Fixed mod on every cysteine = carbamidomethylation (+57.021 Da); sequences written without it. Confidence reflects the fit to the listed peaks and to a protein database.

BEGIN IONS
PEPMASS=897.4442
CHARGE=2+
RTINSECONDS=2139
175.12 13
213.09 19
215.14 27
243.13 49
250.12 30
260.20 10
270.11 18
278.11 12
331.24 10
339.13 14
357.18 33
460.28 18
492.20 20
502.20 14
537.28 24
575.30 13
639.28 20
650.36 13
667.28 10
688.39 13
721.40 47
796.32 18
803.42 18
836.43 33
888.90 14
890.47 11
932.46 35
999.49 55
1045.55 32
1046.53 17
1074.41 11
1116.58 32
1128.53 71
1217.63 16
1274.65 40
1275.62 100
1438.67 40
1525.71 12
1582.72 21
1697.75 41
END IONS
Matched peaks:
243.13 → b(2)
1274.65 → y(12)
932.46 → y(8)
357.18 → b(3)
1116.58 → y(10)
1045.55 → y(9)
215.14 → a(2)
460.28 → y(4)
803.42 → y(7)
1217.63 → y(11)
688.39 → y(6)
575.30 → y(5)
331.24 → y(3)
260.20 → y(2)
Ranking:
1. LENYGTAIEDIDEAIK [confident, 99%]
Mods: none | Theoretical neutral mass: 1792.8731 Da | Share of listed intensity explained: 33% | Bond coverage: 13 of 15 | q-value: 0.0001 | Stretches of unproven order: L1-E2, I15-K16

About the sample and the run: The sample: organism: Plasmodium falciparum; strain: NF54; extract: streptavidin pull-down of biotinylated proteins; method: nanoLC-MS/MS Orbitrap Exploris 480 DDA positive mode. The digesting enzyme was trypsin. Fragmentation was done with HCD.